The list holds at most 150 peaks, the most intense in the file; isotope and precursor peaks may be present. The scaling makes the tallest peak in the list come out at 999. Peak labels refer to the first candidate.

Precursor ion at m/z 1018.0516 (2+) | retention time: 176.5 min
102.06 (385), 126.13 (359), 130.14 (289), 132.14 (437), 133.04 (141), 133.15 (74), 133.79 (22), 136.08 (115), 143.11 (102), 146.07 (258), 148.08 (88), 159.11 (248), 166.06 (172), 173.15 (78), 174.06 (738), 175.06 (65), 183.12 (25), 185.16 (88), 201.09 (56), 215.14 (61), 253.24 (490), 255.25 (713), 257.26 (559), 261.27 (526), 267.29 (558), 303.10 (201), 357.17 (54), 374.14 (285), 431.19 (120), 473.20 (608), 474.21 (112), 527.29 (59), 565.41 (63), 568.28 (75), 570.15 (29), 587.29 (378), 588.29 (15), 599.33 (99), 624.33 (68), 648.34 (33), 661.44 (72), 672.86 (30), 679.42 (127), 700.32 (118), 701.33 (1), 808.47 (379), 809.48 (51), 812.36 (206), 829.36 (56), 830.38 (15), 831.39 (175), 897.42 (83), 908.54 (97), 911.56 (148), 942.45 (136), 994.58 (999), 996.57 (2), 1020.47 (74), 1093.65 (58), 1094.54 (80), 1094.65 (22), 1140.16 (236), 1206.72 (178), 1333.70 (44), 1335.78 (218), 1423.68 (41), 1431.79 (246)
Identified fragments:
679.42,y3 +DLK[TMTpro]
808.47,y4 +E
994.58,y6 +SV
1093.65,y7 +V
1206.72,y8 +L
1335.78,y9 +E
174.06,b1 +[Acetyl]-M
303.10,b2 +E
374.14,b3 +A
473.20,b4 +V
829.36,b7 +LNE
942.45,b8 +L
1431.79,y10-H2O
568.28,b5-H2O
812.36,b7-NH3
146.07,a1
102.06,imm(E)
126.13,tag reporter
130.14,tag reporter
132.14,tag reporter
133.15,tag reporter
175.06,b1 13C
474.21,b4 13C
809.48,y4 13C
1094.65,y7 13C
Peptide: [Acetyl]-MEAVLNELVSVEDLK[TMTpro] [confident]
Mods: acetylation on the N-terminus and a TMTpro tag on K15
Chemical formula: C83[13C]7H152N18[15N]2O30S
Calculated mass: 2034.0879 Da
Mass error: +0.3 ppm
Matched intensity: 52%
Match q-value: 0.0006
Neutral mass: 2034.089 Da

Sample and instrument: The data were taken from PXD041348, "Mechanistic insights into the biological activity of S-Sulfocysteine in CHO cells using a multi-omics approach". Biological source: Cricetulus griseus. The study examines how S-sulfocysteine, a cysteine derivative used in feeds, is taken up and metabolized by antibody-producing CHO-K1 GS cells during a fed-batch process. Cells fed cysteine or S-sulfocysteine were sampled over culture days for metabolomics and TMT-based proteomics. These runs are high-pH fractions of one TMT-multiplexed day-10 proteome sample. Sample conditions: run type: fraction series; strain: CHO-K1 GS; material: cells; extract: tryptic peptides, high pH reversed-phase fraction; fraction: fraction 2. Digestion protease: trypsin. These spectra were measured on timsTOF Pro.